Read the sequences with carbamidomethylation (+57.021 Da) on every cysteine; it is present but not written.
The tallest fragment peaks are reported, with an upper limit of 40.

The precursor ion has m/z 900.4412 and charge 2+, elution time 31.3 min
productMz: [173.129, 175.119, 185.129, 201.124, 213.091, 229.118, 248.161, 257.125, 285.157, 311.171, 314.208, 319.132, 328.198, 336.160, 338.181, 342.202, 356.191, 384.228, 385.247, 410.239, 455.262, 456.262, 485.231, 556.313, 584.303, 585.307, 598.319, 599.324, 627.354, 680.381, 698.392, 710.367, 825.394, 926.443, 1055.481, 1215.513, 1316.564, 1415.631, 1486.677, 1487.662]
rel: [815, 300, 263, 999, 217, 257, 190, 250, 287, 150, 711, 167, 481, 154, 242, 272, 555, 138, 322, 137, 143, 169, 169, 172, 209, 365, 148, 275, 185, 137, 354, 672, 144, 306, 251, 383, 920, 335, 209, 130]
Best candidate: SILAVTCETDCLVYR (prob. 0.99)
Calculated monoisotopic mass: 1798.8594 Da
Precursor mass error: +4.7 ppm
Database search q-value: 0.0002
Protein match: Actin-related protein 2/3 complex subunit 1 (ARC40, P38328)
Taxon: Saccharomyces cerevisiae
Measured neutral mass: 1798.868 Da
Order not shown by the fragments: S1-I2, C11-V13
Assigned peaks: a2 173.129 | y1 175.119 | internal LA 185.129 | b2 201.124 | b3 314.208 | y2 338.181 | b4 385.247 | y5 710.367 | y6 825.394 | y7 926.443 | y8 1055.481 | y9 1215.513 | y10 1316.564 | y11 1415.631 | y12 1486.677

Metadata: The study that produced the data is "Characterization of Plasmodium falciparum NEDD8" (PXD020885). The analysed material came from Saccharomyces cerevisiae. Protease for the digest: trypsin. Instrument: Q Exactive HF; fragmentation: HCD.